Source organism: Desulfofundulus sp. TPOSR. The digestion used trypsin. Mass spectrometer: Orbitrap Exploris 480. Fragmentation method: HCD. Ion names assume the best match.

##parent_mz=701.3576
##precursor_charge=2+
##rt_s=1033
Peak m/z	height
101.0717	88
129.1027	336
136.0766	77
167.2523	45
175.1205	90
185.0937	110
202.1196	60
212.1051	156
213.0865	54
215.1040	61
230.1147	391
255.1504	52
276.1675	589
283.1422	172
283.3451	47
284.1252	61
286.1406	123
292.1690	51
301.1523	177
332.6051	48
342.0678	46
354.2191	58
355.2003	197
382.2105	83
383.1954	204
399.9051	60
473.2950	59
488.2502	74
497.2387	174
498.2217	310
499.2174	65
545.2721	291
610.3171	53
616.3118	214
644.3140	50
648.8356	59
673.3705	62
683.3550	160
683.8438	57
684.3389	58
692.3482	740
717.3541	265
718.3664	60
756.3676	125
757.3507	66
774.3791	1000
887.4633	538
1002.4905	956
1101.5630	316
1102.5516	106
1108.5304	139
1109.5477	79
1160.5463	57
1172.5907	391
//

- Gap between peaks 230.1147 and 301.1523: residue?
  Observed difference: 71.0376. Matching residue: alanine (A). Residue mass: 71.0371.

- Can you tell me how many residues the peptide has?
  14 amino acid residues.

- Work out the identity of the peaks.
  y8	774.3791
y10	1002.4905
precursor-H2O^2+	692.3482
y2	276.1675
y9	887.4633
b2	230.1147
y12	1172.5907
y11	1101.5630
b5-NH3	498.2217
y5	545.2721
y7	717.3541
y6	616.3118
b4-NH3	383.1954
b3	301.1523
b5-H2O	497.2387
b3-H2O	283.1422
b2-H2O	212.1051
b12-H2O	1108.5304
y8-H2O	756.3676
internal AVD	286.1406
y1	175.1205
a1	101.0717
b4-H2O	382.2105
y4	488.2502
y8-NH3	757.3507
internal VD	215.1040
b3-NH3	284.1252
a2	202.1196
b2-NH3	213.0865
b6-H2O	610.3171

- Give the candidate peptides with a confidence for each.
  {"QTAVDLGTAGPDTR": 0.99}

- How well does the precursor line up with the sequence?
  That is an error of +7.9 ppm, since the calculated m/z is 701.3521.

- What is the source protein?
  Bacillopeptidase F (SAMN02745219_03208, A0A1M6LPT4, Desulfofundulus thermosubterraneus), residues 510 to 523.